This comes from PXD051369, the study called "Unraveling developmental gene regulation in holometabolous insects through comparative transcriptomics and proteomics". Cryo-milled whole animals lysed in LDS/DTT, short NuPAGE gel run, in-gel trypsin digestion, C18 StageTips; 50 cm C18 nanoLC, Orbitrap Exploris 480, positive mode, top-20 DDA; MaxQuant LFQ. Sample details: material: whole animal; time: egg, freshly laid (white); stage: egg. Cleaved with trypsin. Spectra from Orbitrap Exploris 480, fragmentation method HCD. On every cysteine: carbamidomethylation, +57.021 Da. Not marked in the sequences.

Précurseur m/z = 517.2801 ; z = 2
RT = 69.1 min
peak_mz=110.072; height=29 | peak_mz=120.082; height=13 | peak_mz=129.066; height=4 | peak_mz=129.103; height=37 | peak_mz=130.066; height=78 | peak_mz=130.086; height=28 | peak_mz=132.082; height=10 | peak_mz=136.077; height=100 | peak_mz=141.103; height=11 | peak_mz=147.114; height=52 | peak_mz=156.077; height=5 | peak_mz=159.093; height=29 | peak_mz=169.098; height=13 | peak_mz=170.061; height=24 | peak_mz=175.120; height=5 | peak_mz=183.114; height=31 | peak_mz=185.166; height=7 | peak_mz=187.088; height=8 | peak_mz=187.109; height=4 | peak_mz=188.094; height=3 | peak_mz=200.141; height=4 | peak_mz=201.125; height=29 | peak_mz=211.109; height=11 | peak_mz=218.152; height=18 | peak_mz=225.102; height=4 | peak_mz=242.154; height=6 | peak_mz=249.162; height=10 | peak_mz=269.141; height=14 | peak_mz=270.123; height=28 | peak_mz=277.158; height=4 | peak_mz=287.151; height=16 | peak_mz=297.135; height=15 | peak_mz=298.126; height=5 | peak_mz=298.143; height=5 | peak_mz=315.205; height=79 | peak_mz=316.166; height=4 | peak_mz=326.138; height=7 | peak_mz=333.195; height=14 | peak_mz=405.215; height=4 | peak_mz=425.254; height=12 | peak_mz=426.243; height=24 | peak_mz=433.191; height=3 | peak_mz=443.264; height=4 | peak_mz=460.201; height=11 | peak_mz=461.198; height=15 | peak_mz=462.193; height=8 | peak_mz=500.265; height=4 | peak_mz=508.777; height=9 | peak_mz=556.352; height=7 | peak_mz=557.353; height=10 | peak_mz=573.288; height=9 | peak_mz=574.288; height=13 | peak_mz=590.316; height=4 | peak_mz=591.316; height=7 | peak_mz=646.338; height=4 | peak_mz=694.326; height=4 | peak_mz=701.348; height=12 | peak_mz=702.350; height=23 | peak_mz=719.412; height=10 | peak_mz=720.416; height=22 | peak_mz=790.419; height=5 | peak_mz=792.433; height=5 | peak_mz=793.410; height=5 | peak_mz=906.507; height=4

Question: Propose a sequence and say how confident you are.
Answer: QWYLQPAK - 0.99

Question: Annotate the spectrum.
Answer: 129.103 = y(1)-H2O+, 130.086 = y(1)-NH3+, 136.077 = imm. Y, 141.103 = internal PA-CO, 147.114 = y(1)+, 159.093 = imm. W, 169.098 = internal PA, 200.141 = y(2)-H2O+, 201.125 = y(2)-NH3+, 218.152 = y(2)+, 242.154 = internal LQ, 249.162 = internal YL-CO, 277.158 = internal YL, 287.151 = a(2)+, 297.135 = b(2)-H2O+, 315.205 = y(3)+, 405.215 = internal YLQ, 425.254 = y(4)-H2O+, 443.264 = y(4)+, 460.201 = b(3)-H2O+, 556.352 = y(5)+, 573.288 = b(4)-H2O+, 701.348 = b(5)-H2O+, 719.412 = y(6)+

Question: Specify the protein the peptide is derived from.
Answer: Low molecular mass lipoprotein 3 (LP3, Q00802), residues 196 to 203 (not unique: other genes encoding it, 8).

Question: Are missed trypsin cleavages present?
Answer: Zero missed sites.

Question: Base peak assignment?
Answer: The peak at m/z 136.077 is imm. Y: the immonium ion of tyrosine.